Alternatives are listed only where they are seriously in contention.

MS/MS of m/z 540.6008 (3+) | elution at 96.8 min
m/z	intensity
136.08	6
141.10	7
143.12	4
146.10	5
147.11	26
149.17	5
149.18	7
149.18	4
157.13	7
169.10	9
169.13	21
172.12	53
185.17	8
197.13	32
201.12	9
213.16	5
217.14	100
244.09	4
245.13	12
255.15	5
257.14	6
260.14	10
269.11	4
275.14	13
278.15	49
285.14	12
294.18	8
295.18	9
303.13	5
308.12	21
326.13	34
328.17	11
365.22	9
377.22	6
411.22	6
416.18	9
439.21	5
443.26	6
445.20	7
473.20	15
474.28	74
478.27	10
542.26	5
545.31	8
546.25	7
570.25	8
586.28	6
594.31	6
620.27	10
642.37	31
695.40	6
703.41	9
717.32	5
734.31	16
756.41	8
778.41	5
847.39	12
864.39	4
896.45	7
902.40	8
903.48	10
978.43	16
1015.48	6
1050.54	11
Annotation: 147.11 -> y1, 278.15 -> y2, 377.22 -> y3, 474.28 -> y4, 545.31 -> y5, 642.37 -> y6, 756.41 -> y7, 903.48 -> y8, 1050.54 -> y9, 594.31 -> y10++, 245.13 -> b2, 570.25 -> b5, 717.32 -> b6, 864.39 -> b7, 978.43 -> b8, 260.14 -> y2-H2O, 217.14 -> a2, 542.26 -> a5, 141.10 -> int(PA-CO), 169.10 -> int(PA), 169.13 -> int(PV-CO), 197.13 -> int(PV), 257.14 -> int(HF-CO), 269.11 -> int(MH), 285.14 -> int(HF), 326.13 -> int(GMH), 328.17 -> int(PVM), 365.22 -> int(PAPV), 439.21 -> int(IGMH), 473.20 -> int(GMHF), 546.25 -> int(HFFN)
Candidate sequences: {"MIGMHFFNPAPVMK": "very strong"}
PTMs: none
Mass error: -1.0 ppm
Matched intensity: 65%
Bond coverage: 11 of 13
Protein's organism: Fusobacterium nucleatum
Neutral mass: 1618.781 Da

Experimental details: Source organism: Fusobacterium nucleatum subsp. nucleatum ATCC 23726. Proteolysis was carried out with trypsin. Instrument = Orbitrap Fusion; fragmentation = HCD.